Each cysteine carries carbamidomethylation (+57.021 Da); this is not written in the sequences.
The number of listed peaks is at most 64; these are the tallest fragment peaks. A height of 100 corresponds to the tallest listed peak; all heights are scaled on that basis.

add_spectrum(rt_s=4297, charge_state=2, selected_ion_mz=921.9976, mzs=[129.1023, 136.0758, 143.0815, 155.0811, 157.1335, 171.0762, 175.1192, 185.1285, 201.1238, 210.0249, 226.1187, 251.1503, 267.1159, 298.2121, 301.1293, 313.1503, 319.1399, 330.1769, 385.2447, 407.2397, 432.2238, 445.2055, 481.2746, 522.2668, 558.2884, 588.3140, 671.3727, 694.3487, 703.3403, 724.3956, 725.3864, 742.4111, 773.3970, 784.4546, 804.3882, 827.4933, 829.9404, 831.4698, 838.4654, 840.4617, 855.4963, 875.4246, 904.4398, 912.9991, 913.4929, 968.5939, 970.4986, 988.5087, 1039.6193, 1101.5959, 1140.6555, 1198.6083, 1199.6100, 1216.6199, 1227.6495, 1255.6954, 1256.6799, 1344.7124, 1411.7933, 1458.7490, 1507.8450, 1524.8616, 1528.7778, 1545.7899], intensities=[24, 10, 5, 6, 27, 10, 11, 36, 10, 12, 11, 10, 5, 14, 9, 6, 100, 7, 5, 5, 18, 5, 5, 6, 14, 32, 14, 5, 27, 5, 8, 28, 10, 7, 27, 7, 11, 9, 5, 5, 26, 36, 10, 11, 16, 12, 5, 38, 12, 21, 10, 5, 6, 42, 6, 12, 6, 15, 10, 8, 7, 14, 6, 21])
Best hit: AIISNKDILATN(+0.98)GVIHY
Conf.: firm, 99%
Runners-up: none in contention
Chemical formula: C83H135N21O26; Theoretical neutral mass: 1841.9887 Da; Matched intensity: 79%; Bond coverage: 14 of 16; Stretches of unproven order: A1-I2, G13-V14
Fragment annotation:
319.1399,y2
432.2238,y3
588.3140,y5
703.3403,y6
804.3882,y7
875.4246,y8
988.5087,y9
1101.5959,y10
1216.6199,y11
1344.7124,y12
1458.7490,y13
1545.7899,y14
773.3970,y14++
829.9404,y15++
185.1285,b2
298.2121,b3
385.2447,b4
742.4111,b7
855.4963,b8
1039.6193,b10
1140.6555,b11
1255.6954,b12
1524.8616,b15
831.4698,b16++
301.1293,y2-H2O
970.4986,y9-H2O
1198.6083,y11-H2O
481.2746,b5-H2O
724.3956,b7-H2O
725.3864,b7-NH3
838.4654,b8-NH3
1507.8450,b15-NH3
157.1335,a2
827.4933,a8
912.9991,parent-H2O++
913.4929,parent-NH3++
201.1238,int(IS)
251.1503,int(IH)
330.1769,int(SNK)
407.2397,int(GVIH)
445.2055,int(SNKD)
136.0758,imm. Y
1199.6100,y11-H2O 13C

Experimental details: Sample: Homo sapiens. Sample details: material: lung tissue; clinical group: adjacent non-malignant lung tissue; method: nanoLC-MS/MS, Q Exactive Plus, data-dependent, label-free. Peptides were fragmented with HCD.